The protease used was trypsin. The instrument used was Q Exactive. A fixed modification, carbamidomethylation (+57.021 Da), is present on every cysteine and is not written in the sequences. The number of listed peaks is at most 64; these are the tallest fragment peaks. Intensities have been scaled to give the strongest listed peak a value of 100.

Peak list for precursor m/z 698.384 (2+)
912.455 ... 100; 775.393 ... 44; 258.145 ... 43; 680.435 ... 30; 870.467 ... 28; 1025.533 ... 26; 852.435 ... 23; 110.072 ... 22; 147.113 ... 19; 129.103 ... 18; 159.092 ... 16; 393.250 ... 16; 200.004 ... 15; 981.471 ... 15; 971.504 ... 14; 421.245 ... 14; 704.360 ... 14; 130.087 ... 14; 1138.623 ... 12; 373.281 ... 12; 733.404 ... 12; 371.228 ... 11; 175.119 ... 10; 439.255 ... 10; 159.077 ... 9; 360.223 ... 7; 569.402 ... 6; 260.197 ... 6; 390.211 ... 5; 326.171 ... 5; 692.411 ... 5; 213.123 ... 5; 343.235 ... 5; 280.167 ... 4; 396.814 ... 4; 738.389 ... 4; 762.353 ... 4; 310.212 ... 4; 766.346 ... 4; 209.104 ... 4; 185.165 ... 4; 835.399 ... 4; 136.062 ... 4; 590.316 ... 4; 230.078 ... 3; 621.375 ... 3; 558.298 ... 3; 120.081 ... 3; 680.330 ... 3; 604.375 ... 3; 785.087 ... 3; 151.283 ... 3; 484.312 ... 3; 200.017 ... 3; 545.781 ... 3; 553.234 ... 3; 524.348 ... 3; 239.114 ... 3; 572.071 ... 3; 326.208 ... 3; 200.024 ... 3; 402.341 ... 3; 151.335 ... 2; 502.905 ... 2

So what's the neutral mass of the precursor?
With 1.00728 as the proton mass, (m/z − 1.00728) × 2 = 1394.753 Da.

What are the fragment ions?
y1 = 147.113, y4 = 360.223, y6 = 590.316, y7 = 704.360, y8 = 775.393, y9 = 912.455, y10 = 1025.533, y11 = 1138.623, b2 = 159.077, b3 = 258.145, b4 = 371.228, b5 = 484.312, b6 = 621.375, b7 = 692.411, y1-H2O = 129.103, y1-NH3 = 130.087, a4 = 343.235, internal HA = 209.104, imm. H = 110.072

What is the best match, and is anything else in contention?
#1 TGVLLHANTEGGVK | very strong, 99%

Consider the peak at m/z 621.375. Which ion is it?
That peak, m/z 621.375, is b6: the first 6 residues (TGVLLH), charge 1+.